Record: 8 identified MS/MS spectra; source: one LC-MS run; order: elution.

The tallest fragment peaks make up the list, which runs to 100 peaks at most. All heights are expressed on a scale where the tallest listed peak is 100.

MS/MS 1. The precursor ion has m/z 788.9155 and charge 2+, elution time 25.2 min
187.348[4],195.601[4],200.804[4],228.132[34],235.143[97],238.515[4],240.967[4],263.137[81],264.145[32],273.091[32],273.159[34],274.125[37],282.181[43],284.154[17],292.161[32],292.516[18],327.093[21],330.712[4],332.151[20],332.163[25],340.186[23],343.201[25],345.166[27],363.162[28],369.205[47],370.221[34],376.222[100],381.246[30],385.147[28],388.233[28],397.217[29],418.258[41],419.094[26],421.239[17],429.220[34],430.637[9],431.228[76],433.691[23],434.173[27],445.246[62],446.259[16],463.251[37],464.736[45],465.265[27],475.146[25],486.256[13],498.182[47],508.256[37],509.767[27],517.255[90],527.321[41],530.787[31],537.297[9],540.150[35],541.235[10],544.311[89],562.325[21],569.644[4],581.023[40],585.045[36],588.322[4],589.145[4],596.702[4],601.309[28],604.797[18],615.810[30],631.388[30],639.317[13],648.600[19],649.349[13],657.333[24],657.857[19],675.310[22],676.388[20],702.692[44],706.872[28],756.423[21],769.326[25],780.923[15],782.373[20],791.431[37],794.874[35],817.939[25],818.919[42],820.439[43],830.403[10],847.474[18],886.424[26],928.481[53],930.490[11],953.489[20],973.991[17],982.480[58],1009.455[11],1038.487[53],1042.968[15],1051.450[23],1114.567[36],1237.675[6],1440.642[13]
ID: YVLSVSPLSNPTGDK - 0.90
PTMs: none; Source protein: photosystem I (psaB, D9IXI4); Location: 93-107
Peak annotations: {"517.255": "y5", "928.481": "y9", "464.736": "y9^2", "508.256": "y10^2 +S", "1114.567": "y11 +V", "601.309": "y12^2 +S", "657.857": "y13^2 +L", "263.137": "b2 +YV", "376.222": "b3 +L", "463.251": "b4 +S", "562.325": "b5 +V", "649.349": "b6 +S", "445.246": "b4-18", "544.311": "b5-18", "235.143": "a2"}

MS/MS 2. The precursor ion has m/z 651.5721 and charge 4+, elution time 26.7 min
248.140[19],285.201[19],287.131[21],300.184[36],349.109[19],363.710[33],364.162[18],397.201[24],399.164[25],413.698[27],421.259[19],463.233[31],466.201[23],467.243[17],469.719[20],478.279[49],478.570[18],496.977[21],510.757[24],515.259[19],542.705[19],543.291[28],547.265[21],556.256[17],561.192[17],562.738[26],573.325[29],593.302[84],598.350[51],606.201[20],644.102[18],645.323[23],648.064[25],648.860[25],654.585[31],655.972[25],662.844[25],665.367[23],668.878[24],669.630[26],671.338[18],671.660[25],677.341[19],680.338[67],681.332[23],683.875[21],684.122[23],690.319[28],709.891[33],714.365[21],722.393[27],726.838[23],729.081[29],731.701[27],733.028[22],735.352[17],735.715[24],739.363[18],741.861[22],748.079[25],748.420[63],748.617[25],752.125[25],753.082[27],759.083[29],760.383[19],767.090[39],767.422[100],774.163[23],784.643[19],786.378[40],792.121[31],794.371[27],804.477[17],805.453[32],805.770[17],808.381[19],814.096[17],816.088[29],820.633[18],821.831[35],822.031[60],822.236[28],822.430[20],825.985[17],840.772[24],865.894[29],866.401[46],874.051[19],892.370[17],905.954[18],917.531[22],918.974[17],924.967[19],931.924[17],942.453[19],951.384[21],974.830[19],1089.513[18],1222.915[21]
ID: KAVLGEQFDFDRQQFNSDGVFR - 0.90
PTMs: none; Source protein: Photosystem II CP47 reaction center protein (psbB, D9IXH8); Location: 451-472
Peak annotations: {"421.259": "y3 +VFR", "478.279": "y4 +G", "593.302": "y5 +D", "680.338": "y6 +S", "794.371": "y7 +N", "677.341": "y11^2", "808.381": "y13^2 +FD", "865.894": "y14^2 +D", "598.350": "b6", "363.710": "b7^2 +Q", "866.401": "y14^2 iso1"}

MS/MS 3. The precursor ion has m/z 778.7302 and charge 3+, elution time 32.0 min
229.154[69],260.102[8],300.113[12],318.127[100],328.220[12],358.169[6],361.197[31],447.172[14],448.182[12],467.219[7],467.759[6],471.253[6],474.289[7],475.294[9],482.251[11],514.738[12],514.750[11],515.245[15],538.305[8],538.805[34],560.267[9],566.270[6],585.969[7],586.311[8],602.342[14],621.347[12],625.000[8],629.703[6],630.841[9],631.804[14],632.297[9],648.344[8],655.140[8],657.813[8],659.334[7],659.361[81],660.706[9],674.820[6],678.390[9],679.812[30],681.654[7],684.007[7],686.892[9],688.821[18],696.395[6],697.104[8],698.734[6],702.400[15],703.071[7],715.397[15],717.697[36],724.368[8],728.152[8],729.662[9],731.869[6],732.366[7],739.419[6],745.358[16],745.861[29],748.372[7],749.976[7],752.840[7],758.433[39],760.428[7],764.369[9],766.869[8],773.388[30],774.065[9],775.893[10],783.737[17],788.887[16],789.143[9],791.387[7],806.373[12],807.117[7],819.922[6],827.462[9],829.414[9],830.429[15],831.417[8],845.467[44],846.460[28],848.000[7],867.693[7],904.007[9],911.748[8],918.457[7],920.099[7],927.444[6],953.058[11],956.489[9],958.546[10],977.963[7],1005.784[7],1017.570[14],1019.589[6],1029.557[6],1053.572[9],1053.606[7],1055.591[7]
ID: TDTNKPELEFSNLSVGQIWR - 0.99
PTMs: none; Source protein: Component of cytochrome b6/f complex (petA, D9IXH5); Location: 159-178
Peak annotations: {"361.197": "y2 +WR", "474.289": "y3 +I", "602.342": "y4 +Q", "659.361": "y5 +G", "758.433": "y6 +V", "845.467": "y7 +S", "958.546": "y8 +L", "318.127": "b3 +TDT", "560.267": "b5 +NK", "514.750": "b9^2", "631.804": "b11^2 +FS", "688.821": "b12^2 +N", "745.358": "b13^2 +L", "788.887": "b14^2 +S", "827.462": "y7-18", "830.429": "y14-18^2", "679.812": "b12-18^2", "829.414": "b15-18^2", "745.861": "b13^2 iso1"}

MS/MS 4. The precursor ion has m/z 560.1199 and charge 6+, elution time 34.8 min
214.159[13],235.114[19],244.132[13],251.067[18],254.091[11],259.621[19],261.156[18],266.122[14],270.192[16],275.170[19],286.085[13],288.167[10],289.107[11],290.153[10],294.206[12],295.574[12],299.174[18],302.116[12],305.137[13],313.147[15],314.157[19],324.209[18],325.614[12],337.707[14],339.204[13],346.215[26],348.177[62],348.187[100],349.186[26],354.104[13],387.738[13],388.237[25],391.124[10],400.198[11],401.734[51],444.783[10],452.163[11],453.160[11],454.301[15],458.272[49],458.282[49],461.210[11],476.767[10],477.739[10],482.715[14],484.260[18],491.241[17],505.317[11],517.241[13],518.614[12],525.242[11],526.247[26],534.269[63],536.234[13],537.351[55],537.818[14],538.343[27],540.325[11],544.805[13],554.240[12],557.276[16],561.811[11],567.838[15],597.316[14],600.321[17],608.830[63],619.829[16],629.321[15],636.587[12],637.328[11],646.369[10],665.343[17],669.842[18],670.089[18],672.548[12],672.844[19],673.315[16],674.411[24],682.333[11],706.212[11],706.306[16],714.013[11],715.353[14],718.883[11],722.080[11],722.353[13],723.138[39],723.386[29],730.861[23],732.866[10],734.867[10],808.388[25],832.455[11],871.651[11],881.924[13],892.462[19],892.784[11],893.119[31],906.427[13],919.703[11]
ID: IRPVAHQIWDPHFGDALSRIYSDFWSNK - 0.90
PTMs: none; Source protein: photosystem I (psaB, D9IXI4); Location: 396-423
Peak annotations: {"261.156": "y2 +NK", "348.187": "y3 +S", "534.269": "y4 +W", "714.013": "y18^3", "270.192": "b2 +IR", "537.351": "b5 +PVA", "674.411": "b6 +H", "337.707": "b6^2", "401.734": "b7^2 +Q", "458.282": "b8^2 +I", "608.830": "b10^2 +WD", "484.260": "b12^3 +PH", "892.462": "b23^3", "244.132": "y2-17", "517.241": "y4-17", "600.321": "b10-17^2", "557.276": "precursor-17^6", "646.369": "int(PVAHQI)"}

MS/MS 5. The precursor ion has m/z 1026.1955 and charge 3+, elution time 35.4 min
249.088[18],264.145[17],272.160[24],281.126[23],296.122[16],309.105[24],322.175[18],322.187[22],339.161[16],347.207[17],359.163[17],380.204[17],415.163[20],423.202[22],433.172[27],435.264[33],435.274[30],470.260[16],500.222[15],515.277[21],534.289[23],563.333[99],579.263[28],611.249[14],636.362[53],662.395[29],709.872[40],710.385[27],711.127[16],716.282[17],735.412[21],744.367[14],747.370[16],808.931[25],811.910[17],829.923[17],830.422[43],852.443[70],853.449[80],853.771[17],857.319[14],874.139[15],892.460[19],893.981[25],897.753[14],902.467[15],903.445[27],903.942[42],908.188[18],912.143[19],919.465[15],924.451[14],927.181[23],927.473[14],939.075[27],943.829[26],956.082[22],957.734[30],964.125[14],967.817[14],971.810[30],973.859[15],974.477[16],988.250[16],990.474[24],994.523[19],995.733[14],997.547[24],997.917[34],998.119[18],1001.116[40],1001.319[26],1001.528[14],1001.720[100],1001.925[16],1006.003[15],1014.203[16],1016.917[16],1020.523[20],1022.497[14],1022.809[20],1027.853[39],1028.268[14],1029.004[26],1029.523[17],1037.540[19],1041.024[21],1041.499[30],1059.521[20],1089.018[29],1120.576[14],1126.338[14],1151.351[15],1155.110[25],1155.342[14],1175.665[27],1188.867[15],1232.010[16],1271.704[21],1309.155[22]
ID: LWNRLSQVNDFPSTM(ox)PEGNVIVQIFR - 0.90
PTMs: oxidation on M15; Source protein: photosystem I (psaB, D9IXI4); Location: 335-360
Peak annotations: {"322.187": "y2 +FR", "435.274": "y3 +I", "563.333": "y4 +Q", "662.395": "y5 +V", "1271.704": "y11", "636.362": "y11^2", "709.872": "y12^2 +M(ox)", "852.443": "y15^2 +PST", "997.547": "b8", "829.923": "b14^2", "903.445": "b15^2 +M(ox)", "974.477": "y17-18^2", "1020.523": "precursor-17^3", "903.942": "b15^2 iso1"}

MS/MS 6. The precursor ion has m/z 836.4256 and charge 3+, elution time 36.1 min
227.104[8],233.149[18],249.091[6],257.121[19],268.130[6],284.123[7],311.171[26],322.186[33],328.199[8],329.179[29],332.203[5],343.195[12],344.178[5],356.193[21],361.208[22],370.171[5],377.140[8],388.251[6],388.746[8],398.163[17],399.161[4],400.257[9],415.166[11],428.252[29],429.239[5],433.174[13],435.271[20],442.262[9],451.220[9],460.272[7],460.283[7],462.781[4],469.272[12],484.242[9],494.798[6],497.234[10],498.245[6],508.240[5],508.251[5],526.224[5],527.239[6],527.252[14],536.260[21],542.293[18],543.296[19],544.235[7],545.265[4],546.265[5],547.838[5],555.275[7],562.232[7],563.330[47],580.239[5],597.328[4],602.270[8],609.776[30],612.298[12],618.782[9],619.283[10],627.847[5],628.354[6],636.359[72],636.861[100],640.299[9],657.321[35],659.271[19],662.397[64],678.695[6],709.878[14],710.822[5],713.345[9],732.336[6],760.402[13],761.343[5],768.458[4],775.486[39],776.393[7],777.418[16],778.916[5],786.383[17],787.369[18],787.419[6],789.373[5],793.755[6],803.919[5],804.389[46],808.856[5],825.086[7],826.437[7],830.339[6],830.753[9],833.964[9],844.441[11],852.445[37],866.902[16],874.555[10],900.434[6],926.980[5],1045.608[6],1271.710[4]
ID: LSQVNDFPSTM(ox)PEGNVIVQIFR - 0.99
PTMs: oxidation on M11; Source protein: photosystem I (psaB, D9IXI4); Location: 339-360
Peak annotations: {"322.186": "y2 +FR", "435.271": "y3 +I", "563.330": "y4 +Q", "662.397": "y5 +V", "775.486": "y6 +I", "874.555": "y7 +V", "494.798": "y8^2 +N", "1045.608": "y9 +G", "1271.710": "y11 +PE", "636.359": "y11^2", "709.878": "y12^2 +M(ox)", "760.402": "y13^2 +T", "803.919": "y14^2 +S", "852.445": "y15^2 +P", "329.179": "b3 +LSQ", "428.252": "b4 +V", "542.293": "b5 +N", "657.321": "b6 +D", "804.389": "b7 +F", "627.847": "y11-17^2", "311.171": "b3-18", "640.299": "b6-17", "786.383": "b7-18", "787.369": "b7-17", "400.257": "a4", "776.393": "a7", "830.753": "precursor-17^3", "227.104": "int(PE)", "249.091": "int(TM(ox))", "284.123": "int(PEG)", "433.174": "int(PSTM(ox))", "497.234": "int(PEGNV)", "659.271": "int(PSTM(ox)PE)", "628.354": "y11-17^2 iso1", "636.861": "y11^2 iso1"}

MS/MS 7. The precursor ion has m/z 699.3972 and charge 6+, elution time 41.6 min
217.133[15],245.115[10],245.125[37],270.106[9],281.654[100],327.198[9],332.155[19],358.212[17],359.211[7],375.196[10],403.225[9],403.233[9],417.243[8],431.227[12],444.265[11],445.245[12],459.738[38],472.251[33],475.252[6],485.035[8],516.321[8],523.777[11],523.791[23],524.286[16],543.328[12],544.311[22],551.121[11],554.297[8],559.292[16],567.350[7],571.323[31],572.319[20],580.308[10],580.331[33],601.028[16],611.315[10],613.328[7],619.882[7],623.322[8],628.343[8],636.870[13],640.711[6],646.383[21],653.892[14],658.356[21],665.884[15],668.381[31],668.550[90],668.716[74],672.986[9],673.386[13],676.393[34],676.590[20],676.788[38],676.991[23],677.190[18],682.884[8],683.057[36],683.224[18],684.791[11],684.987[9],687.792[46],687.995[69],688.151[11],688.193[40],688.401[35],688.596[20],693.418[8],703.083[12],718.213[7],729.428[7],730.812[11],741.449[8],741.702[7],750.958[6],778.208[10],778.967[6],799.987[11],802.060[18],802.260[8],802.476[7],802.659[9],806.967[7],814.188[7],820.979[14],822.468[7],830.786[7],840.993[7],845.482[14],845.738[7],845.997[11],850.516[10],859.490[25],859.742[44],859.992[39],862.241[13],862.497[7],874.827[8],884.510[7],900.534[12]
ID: VSPFLNVGPGDFLVHHAIALGLHTTVLILIKGAIDSRGSR - 0.90
PTMs: none; Source protein: photosystem I (psaB, D9IXI4); Location: 914-953
Peak annotations: {"281.654": "y5^2", "459.738": "y9^2", "523.791": "y10^2 +K", "580.331": "y11^2 +I", "636.870": "y12^2 +L", "693.418": "y13^2 +I", "900.534": "y17^2", "646.383": "y18^3 +H", "703.083": "y20^3 +GL", "668.381": "y38^6", "682.884": "y39^6 +S", "431.227": "b4", "544.311": "b5 +L", "658.356": "b6 +N", "245.125": "y2-17", "571.323": "y11-18^2", "741.449": "y14-17^2", "840.993": "y16-18^2", "403.233": "a4", "516.321": "a5", "270.106": "int(PGD)", "358.212": "int(PFL)", "445.245": "int(SPFL)", "472.251": "int(PFLN)", "475.252": "int(DFLV)", "628.343": "int(PFLNVG)", "668.550": "y38^6 iso1", "668.716": "y38^6 iso2", "683.057": "y39^6 iso1", "683.224": "y39^6 iso2"}

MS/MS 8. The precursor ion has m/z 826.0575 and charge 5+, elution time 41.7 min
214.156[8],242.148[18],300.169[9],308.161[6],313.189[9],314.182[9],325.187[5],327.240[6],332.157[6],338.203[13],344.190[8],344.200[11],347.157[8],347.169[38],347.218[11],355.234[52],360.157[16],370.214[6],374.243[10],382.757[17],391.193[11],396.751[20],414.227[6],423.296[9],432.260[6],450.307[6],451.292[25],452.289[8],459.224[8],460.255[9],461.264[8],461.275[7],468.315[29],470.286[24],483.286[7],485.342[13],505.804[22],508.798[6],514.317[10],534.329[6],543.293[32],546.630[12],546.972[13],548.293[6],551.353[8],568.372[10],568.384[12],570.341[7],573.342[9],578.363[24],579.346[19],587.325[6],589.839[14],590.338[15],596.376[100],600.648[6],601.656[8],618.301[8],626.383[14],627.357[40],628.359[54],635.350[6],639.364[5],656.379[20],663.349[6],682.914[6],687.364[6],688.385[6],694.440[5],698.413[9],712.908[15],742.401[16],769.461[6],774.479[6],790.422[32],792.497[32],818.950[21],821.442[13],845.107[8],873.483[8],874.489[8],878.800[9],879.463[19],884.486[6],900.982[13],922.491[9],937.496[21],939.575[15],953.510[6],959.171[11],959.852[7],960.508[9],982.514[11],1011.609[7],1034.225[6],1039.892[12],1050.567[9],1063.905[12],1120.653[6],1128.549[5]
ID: QILLQPVFAQLIQTASGKNIYYPDFVKLFYPLNQR - 0.99
PTMs: none; Source protein: photosystem I (psaB, D9IXI4); Location: 863-897
Peak annotations: {"627.357": "y5", "314.182": "y5^2", "790.422": "y6 +Y", "937.496": "y7 +F", "1050.567": "y8 +L", "589.839": "y9^2 +K", "639.364": "y10^2 +V", "712.908": "y11^2 +F", "818.950": "y13^2 +PD", "600.648": "y14^3 +Y", "821.442": "y20^3", "845.107": "y21^3 +A", "878.800": "y22^3 +T", "959.171": "y24^3 +IQ", "242.148": "b2 +QI", "355.234": "b3 +L", "468.315": "b4 +L", "596.376": "b5 +Q", "792.497": "b7 +PV", "939.575": "b8 +F", "338.203": "b3-17", "450.307": "b4-18", "451.292": "b4-17", "578.363": "b5-18", "579.346": "b5-17", "774.479": "b7-18", "1120.653": "b10-18", "214.156": "a2", "327.240": "a3", "568.384": "a5", "300.169": "int(GKN)", "313.189": "int(AQL)", "325.187": "int(QPV)", "344.190": "int(ASGK)", "347.169": "int(FAQ)", "360.157": "int(PDF)", "452.289": "int(LLQP)", "459.224": "int(PDFV)", "460.255": "int(FAQL)", "543.293": "int(PVFAQ)", "656.379": "int(PVFAQL)", "590.338": "y9^2 iso1"}

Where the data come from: The sample was prepared from Chromera velia. Conditions of this sample: extract: in-gel tryptic digest. The peptides come from proteins digested with trypsin. Run on timsTOF SCP.